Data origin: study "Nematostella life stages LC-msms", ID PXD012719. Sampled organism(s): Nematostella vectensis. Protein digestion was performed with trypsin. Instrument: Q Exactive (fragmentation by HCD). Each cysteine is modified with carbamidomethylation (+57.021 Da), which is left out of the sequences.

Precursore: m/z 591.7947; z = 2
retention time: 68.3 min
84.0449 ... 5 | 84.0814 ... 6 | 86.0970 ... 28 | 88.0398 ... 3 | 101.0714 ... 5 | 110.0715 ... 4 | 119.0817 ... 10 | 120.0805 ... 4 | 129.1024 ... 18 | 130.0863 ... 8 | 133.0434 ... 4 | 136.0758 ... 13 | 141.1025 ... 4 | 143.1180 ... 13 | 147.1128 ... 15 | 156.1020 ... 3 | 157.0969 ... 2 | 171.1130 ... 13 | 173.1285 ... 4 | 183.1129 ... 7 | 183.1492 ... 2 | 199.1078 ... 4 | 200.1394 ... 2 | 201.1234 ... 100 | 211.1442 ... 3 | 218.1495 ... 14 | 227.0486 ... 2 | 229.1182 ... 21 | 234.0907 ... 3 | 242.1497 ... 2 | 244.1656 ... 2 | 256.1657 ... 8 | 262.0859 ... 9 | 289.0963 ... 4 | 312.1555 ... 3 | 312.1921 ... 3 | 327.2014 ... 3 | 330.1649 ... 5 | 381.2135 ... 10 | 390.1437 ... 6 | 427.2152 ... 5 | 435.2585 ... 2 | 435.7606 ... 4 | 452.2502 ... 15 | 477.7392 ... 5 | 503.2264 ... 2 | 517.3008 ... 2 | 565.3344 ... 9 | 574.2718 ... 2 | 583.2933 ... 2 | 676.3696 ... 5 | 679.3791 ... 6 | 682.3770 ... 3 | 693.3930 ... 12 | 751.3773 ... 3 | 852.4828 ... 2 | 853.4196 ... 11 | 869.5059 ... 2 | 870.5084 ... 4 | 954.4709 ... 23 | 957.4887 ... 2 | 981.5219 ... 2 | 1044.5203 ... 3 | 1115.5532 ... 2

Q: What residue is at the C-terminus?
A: Lysine (K).

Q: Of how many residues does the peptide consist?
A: It contains 10 residues.

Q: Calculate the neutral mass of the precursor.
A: 1181.575 Da = 2 × (m/z − 1.00728).

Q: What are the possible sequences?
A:
- DITCQIAYAK, probability 99%

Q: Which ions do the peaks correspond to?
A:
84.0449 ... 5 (imm. Q-NH3) | 84.0814 ... 6 (imm. K-NH3) | 86.0970 ... 28 (imm. L/I) | 88.0398 ... 3 (a1+) | 101.0714 ... 5 (imm. Q) | 110.0715 ... 4 (?) | 119.0817 ... 10 (?) | 120.0805 ... 4 (?) | 129.1024 ... 18 (y1-H2O+) | 130.0863 ... 8 (y1-NH3+) | 133.0434 ... 4 (imm. C(cam)) | 136.0758 ... 13 (imm. Y) | 141.1025 ... 4 (?) | 143.1180 ... 13 (?) | 147.1128 ... 15 (y1+) | 156.1020 ... 3 (?) | 157.0969 ... 2 (?) | 171.1130 ... 13 (?) | 173.1285 ... 4 (?) | 183.1129 ... 7 (?) | 183.1492 ... 2 (?) | 199.1078 ... 4 (?) | 200.1394 ... 2 (y2-H2O+) | 201.1234 ... 100 (a2+) | 211.1442 ... 3 (?) | 218.1495 ... 14 (y2+) | 227.0486 ... 2 (?) | 229.1182 ... 21 (b2+) | 234.0907 ... 3 (internal TC-CO) | 242.1497 ... 2 (internal QI) | 244.1656 ... 2 (?) | 256.1657 ... 8 (?) | 262.0859 ... 9 (internal TC) | 289.0963 ... 4 (internal CQ) | 312.1555 ... 3 (b3-H2O+) | 312.1921 ... 3 (?) | 327.2014 ... 3 (?) | 330.1649 ... 5 (b3+) | 381.2135 ... 10 (y3+) | 390.1437 ... 6 (internal TCQ) | 427.2152 ... 5 (y7++) | 435.2585 ... 2 (?) | 435.7606 ... 4 (?) | 452.2502 ... 15 (y4+) | 477.7392 ... 5 (y8++) | 503.2264 ... 2 (internal ITCQ) | 517.3008 ... 2 (?) | 565.3344 ... 9 (y5+) | 574.2718 ... 2 (?) | 583.2933 ... 2 (?) | 676.3696 ... 5 (y6-NH3+) | 679.3791 ... 6 (?) | 682.3770 ... 3 (?) | 693.3930 ... 12 (y6+) | 751.3773 ... 3 (?) | 852.4828 ... 2 (?) | 853.4196 ... 11 (y7+) | 869.5059 ... 2 (?) | 870.5084 ... 4 (?) | 954.4709 ... 23 (y8+) | 957.4887 ... 2 (?) | 981.5219 ... 2 (?) | 1044.5203 ... 3 (?) | 1115.5532 ... 2 (?)

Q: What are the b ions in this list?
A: b2 and b3.